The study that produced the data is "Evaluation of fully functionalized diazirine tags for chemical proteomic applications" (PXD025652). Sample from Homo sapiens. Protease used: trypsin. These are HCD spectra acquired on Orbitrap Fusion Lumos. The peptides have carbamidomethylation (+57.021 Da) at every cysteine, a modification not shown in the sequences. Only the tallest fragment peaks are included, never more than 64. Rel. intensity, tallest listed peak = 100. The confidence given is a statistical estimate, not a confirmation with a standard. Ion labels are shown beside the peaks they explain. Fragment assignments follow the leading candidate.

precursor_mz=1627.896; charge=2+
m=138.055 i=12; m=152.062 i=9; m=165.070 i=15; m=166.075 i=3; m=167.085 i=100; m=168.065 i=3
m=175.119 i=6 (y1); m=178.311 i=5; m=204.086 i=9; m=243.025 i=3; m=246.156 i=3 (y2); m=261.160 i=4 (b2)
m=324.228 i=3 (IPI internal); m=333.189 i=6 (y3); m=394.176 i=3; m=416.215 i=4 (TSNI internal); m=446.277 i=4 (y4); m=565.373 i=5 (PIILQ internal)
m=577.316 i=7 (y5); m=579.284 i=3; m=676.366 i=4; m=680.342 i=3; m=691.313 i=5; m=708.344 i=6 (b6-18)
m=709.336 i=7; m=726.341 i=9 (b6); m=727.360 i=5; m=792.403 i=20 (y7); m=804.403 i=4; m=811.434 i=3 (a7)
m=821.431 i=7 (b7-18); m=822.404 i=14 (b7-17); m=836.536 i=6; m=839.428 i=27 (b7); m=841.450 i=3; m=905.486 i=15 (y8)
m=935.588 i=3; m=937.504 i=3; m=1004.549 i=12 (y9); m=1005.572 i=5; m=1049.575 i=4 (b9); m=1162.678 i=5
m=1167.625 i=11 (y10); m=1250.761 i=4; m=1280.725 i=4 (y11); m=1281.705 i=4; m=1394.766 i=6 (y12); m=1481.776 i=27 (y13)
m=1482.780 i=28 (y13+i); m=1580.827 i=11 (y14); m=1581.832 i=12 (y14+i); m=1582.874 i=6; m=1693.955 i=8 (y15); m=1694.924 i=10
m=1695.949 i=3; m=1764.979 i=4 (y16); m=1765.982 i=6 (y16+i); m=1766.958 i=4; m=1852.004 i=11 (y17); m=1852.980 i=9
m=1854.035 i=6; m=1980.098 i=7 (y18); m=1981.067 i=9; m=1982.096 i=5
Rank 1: LFYTSNIPIILQSALVSNLYVISQMLSAR
ID confidence: almost certain, 99%
Formula: C150H244N36O42S; Monoisotopic mass: 3253.7785 Da; Intensity explained: 52%; Bonds covered: 21 of 28; From protein: Protein transport protein Sec61 subunit alpha isoform 1 (SEC61A1, P61619); Protein positions: 283-311; Organism: Homo sapiens; Measured neutral mass: 3253.777 Da; Stretches of unproven order: L1-F2, Y3-N6, P8-I9, S23-Q24